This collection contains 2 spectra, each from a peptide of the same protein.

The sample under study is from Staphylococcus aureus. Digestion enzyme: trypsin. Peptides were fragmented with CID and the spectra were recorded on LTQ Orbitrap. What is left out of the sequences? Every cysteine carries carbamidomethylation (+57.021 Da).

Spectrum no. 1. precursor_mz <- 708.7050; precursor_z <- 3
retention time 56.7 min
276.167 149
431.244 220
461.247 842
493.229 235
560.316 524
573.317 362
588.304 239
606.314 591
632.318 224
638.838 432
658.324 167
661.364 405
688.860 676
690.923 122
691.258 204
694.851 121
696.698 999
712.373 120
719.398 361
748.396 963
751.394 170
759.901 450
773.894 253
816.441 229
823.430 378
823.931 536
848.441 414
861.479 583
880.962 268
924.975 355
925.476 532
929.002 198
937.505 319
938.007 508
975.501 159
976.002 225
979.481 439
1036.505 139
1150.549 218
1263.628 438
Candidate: SYLEILEMGGGILSTVNATR, high, 99%
Assigned peaks: y2 at 276.17, y8++ at 431.24, y4 at 461.25, b4 at 493.23, y5 at 560.32, y12++ at 573.32, b5-H2O at 588.30, b5 at 606.31, y13++ at 638.84, y6 at 661.36, y14-NH3++ at 694.85, b6 at 719.40, y7 at 748.40, y15-NH3++ at 751.39, y15++ at 759.90, y16++ at 816.44, b7 at 848.44, y8 at 861.48, y17++ at 880.96, y18-NH3++ at 929.00, y18++ at 937.51, y18++ iso1 at 938.01, b8 at 979.48, b9 at 1036.51, b11 at 1150.55, b12 at 1263.63

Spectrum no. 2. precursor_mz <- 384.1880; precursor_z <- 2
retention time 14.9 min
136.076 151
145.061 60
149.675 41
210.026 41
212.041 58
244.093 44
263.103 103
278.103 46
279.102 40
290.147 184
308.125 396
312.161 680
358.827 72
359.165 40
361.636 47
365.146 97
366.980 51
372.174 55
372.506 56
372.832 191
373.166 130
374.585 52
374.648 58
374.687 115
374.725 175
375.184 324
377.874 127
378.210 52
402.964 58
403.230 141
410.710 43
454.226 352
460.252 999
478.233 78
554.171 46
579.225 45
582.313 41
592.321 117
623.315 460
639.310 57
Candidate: SGYGLDR, fairly high, 95%
Assigned peaks: Y immonium at 136.08, b2 at 145.06, y2 at 290.15, b3 at 308.13, y5++ at 312.16, b4 at 365.15, p-H2O++ at 375.18, y3 at 403.23, y4 at 460.25, b5 at 478.23, y5 at 623.32

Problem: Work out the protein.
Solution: Imidazolonepropionase (hutI, P64417).

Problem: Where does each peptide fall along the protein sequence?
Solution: SYLEILEMGGGILSTVNATR (97-116), SGYGLDR (146-152).

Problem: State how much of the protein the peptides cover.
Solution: The sequence coverage is 27 of 412 residues, equal to 7%.